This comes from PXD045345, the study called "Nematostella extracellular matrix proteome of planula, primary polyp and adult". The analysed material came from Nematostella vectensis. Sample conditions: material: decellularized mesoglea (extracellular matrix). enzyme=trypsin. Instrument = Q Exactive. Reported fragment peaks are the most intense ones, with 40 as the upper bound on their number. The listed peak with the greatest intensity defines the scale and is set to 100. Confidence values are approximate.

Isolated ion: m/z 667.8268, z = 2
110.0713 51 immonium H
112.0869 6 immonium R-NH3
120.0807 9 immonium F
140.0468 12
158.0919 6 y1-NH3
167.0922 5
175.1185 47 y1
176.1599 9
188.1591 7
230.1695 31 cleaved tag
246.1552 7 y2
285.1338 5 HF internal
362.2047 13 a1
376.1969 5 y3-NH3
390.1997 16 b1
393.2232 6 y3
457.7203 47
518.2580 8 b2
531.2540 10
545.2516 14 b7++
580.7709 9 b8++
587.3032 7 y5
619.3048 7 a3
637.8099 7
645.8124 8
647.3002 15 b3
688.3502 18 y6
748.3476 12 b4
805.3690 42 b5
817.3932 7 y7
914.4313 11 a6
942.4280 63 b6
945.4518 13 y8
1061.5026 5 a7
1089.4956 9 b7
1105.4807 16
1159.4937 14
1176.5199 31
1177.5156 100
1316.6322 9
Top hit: [TMT6plex]-C[Carbamidomethyl]QQ[Deamidated]TGHFAR [99%]
Modified residues: a TMT 6/10/11-plex tag on the N-terminus, carbamidomethylation on C1 and deamidation on Q3 | Bond coverage: 8 of 8 | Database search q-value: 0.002 | Neutral mass: 1333.639 Da | Stretches of unproven order: none